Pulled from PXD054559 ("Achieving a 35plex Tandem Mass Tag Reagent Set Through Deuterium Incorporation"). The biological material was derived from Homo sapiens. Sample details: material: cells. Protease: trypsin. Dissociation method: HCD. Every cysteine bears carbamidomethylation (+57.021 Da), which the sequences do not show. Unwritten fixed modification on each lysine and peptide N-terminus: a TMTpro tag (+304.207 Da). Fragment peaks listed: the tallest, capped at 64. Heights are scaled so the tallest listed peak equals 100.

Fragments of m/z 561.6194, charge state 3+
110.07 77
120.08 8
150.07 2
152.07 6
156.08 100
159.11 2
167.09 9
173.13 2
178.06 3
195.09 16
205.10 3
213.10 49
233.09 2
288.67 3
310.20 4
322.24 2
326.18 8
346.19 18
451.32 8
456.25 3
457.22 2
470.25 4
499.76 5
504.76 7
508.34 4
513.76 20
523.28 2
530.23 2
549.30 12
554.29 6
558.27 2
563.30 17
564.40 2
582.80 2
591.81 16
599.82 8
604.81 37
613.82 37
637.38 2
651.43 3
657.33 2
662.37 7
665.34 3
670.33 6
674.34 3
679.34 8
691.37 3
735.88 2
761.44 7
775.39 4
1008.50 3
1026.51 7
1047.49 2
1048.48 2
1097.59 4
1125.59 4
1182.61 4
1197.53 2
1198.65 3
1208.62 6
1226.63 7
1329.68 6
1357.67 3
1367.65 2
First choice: RDDTFSVTMLGH, 0.99
Modified residues: only the fixed ones
Intensity explained: 79%
Source protein: Cell division cycle protein 16 homolog (CDC16, Q13042)
Residues: 510-521
Neutral mass: 1681.836 Da
Termini: one end was not made by the enzyme
Residues the ladder does not order: R1-D2, T4-F5
Peak identities: y1 (156.08) | y2 (213.10) | y3 (326.18) | y4 (457.22) | y5 (558.27) | b2++ (288.67) | b3 (691.37) | b3++ (346.19) | b5++ (470.25) | b6 (1026.51) | b6++ (513.76) | b7 (1125.59) | b7++ (563.30) | b8 (1226.63) | b8++ (613.82) | b9 (1357.67) | b9++ (679.34) | b10++ (735.88) | y2-H2O (195.09) | b3-NH3 (674.34) | b4-NH3 (775.39) | b6-H2O (1008.50) | b6-H2O++ (504.76) | b7-H2O++ (554.29) | b8-H2O (1208.62) | b8-H2O++ (604.81) | b9-H2O++ (670.33) | a7 (1097.59) | a9 (1329.68) | internal-TM-CO (205.10) | internal-TM (233.09) | Imm-H (110.07) | Imm-F (120.08)